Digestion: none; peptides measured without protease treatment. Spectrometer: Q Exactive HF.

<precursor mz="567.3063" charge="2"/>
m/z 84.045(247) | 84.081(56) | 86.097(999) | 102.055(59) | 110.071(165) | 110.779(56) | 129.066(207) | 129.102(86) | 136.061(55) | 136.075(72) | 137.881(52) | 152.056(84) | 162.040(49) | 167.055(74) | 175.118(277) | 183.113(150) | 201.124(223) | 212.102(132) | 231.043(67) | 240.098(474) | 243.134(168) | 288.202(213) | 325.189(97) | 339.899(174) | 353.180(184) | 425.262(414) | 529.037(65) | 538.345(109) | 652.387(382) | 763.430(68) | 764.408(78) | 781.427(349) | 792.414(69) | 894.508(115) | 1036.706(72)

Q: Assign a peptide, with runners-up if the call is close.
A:
- (pyro)-QQLENIHLR | 99%

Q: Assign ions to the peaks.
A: a1 84.05, Imm-L/I 86.10, Imm-E 102.06, Imm-H 110.07, y1 175.12, a2 212.10, b2 240.10, int(LE) 243.13, y2 288.20, a3 325.19, b3 353.18, y3 425.26, y4 538.35, y5 652.39, y6-NH3 764.41, y6 781.43, y7 894.51